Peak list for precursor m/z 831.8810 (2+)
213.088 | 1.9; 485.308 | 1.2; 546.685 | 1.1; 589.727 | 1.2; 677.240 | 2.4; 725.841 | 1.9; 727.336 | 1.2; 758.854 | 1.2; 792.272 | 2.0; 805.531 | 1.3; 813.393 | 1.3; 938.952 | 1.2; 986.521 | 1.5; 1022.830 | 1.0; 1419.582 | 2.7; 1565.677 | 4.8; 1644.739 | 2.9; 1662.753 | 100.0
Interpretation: PDYDADDEKEAVAPK, probability 90%
Error: +3.2 ppm
Intensity explained: 92%
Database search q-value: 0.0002
Protein match: TIGR02300 family protein (CCNA_03705, A0A0H3CDT2)
Organism: Caulobacter vibrioides
Peptide ends: one end was not made by the enzyme
Order not fixed by the main ion series: Y3-D6, E8-E10, A11-A13, P14-K15
Assigned peaks:
* 213.088 = b2
* 485.308 = y5
* 589.727 = b10(2+)
* 677.240 = b6
* 725.841 = y13(2+)
* 792.272 = b7
* 986.521 = y9
* 1419.582 = b13
* 1565.677 = y14
* 1662.753 = parent

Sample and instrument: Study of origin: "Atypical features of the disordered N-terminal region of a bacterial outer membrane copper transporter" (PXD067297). Biological source: Caulobacter vibrioides NA1000. Conditions of this sample: strain: NA1000; medium: PYE. Enzymatic digestion was performed using trypsin. The mass spectrometer was timsTOF Pro.